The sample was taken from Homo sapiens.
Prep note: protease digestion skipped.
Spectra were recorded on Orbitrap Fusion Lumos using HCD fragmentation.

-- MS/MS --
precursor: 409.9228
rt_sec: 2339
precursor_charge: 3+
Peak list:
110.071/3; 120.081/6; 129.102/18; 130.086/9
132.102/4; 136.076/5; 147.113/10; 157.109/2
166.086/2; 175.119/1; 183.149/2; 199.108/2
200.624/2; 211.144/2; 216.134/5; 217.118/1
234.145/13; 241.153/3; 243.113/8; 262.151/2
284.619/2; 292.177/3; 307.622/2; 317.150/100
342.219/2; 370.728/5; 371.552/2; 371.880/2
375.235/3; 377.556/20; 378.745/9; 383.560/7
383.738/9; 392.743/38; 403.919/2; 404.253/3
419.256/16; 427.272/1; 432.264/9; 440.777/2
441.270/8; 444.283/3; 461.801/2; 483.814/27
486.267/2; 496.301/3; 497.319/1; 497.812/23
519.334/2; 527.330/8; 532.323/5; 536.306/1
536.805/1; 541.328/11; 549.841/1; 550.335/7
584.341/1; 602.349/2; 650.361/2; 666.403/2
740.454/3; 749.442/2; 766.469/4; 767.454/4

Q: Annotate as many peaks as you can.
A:
129.102: y1-H2O
130.086: y1-NH3
147.113: y1
157.109: b2^2
200.624: b3^2
216.134: y2-H2O
217.118: y2-NH3
234.145: y2
342.219: b6^2
383.738: b7-H2O^2
392.743: b7^2
403.919: precursor-H2O^3
404.253: precursor-H2O^3 isotope
432.264: b8-H2O^2
441.270: b8^2
444.283: y4
496.301: b4-NH3
497.812: b9^2
532.323: b10-H2O^2
541.328: b10^2
584.341: y6-H2O
602.349: y6
666.403: b6-NH3
766.469: b7-H2O
767.454: b7-NH3

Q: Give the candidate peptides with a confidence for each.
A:
1. RRSILGTPLSK (0.99)

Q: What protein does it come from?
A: Myotubularin-related protein 10 (MTMR10, Q9NXD2), residues 749 to 759.